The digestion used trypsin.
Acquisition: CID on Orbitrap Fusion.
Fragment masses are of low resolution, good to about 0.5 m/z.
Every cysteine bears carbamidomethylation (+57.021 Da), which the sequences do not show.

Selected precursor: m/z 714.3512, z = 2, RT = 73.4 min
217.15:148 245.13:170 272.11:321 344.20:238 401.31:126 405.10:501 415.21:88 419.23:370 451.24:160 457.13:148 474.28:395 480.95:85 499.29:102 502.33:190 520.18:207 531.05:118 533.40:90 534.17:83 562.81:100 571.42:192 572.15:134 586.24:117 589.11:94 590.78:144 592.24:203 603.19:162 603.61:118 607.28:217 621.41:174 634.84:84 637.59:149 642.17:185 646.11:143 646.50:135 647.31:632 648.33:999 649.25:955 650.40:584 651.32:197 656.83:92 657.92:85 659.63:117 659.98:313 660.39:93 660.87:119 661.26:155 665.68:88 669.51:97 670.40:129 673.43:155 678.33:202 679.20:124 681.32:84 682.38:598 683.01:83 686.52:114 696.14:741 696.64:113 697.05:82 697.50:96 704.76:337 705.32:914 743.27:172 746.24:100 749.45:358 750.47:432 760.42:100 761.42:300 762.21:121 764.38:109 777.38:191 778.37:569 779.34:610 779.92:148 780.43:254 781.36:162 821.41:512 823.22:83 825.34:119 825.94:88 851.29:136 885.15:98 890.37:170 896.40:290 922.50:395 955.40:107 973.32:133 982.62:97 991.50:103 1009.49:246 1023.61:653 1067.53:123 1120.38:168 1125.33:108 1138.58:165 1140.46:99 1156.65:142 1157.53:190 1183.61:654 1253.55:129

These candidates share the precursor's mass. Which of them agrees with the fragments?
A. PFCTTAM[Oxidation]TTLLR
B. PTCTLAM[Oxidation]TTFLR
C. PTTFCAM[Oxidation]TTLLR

A, PFCTTAM[Oxidation]TTLLR. The b and y ions that match come to 17 for A, 4 for B and 11 for C.

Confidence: very strong
Peak annotations: y3 (401.31), y4 (502.33), y6 (750.47), y7 (821.41), y8 (922.50), y9 (1023.61), y10 (1183.61), b2 (245.13), b3 (405.10), b5 (607.28), b6 (678.33), b7 (825.34), b10 (1140.46), b11 (1253.55), b9-H2O (1009.49), a2 (217.15), precursor-H2O^2 (705.32)